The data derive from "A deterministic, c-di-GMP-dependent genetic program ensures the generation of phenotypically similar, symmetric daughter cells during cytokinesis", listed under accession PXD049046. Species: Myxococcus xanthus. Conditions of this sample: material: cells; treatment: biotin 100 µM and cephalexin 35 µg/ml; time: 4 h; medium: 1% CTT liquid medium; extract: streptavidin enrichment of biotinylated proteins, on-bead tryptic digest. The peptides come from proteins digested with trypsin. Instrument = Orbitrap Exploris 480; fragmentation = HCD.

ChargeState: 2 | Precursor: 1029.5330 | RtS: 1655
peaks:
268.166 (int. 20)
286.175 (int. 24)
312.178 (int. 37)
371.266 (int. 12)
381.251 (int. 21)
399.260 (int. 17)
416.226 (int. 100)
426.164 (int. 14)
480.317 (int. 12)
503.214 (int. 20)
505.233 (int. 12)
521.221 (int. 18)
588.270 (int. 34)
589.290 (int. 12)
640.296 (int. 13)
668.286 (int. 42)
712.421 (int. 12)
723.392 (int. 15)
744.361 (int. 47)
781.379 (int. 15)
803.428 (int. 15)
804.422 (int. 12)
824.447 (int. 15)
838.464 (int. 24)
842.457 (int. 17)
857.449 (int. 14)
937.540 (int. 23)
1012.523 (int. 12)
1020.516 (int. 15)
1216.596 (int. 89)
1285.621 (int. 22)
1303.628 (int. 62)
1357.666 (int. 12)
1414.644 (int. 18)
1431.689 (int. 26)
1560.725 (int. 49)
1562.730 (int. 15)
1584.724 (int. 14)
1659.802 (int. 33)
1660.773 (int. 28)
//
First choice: LATIVEQSPDFIGVGDPSGR
Match probability: 0.99
Mods: none | Elemental formula: C90H144N24O31 | Theoretical neutral mass: 2057.0429 Da | Mass error: +4.1 ppm | Matched intensity: 64% | Precursor neutral mass: 2057.051 Da
Ions assigned: y4 = 416.226, y12 = 1216.596, y13 = 1303.628, y15 = 1560.725, y8 = 744.361, y6 = 588.270, y16 = 1659.802, y14 = 1431.689, b3 = 286.175, y13-H2O = 1285.621, b4-H2O = 381.251, b3-H2O = 268.166, y14-NH3 = 1414.644, b8 = 842.457, b4 = 399.260, b8-H2O = 824.447, precursor-H2O++ = 1020.516, y9 = 857.449, a4 = 371.266, b5-H2O = 480.317